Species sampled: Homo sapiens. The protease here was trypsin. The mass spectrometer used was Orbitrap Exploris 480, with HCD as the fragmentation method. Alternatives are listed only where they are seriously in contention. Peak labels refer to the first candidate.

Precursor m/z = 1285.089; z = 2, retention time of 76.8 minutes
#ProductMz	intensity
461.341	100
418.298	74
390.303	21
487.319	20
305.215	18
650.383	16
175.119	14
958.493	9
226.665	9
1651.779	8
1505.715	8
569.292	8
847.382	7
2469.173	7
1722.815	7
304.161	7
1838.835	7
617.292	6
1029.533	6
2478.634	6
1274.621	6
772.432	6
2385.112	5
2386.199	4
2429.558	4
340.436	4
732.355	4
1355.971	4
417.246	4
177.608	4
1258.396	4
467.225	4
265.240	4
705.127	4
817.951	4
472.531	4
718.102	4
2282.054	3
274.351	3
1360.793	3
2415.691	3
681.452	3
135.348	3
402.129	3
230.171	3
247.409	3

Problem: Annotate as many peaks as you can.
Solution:
175.119: y1
304.161: y2
305.215: intact tag
390.303: a1
417.246: y3
418.298: b1
569.292: b2
732.355: b3
772.432: y6
847.382: b4
958.493: y8
1029.533: y9
1274.621: y11
1651.779: y14
1722.815: y15

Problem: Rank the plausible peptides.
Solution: [TMTpro]-LC[Trioxidation]YDAFTENMAGENQLLER (90%)

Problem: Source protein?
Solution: DNA-dependent protein kinase catalytic subunit (PRKDC, P78527), residues 1918 to 1936.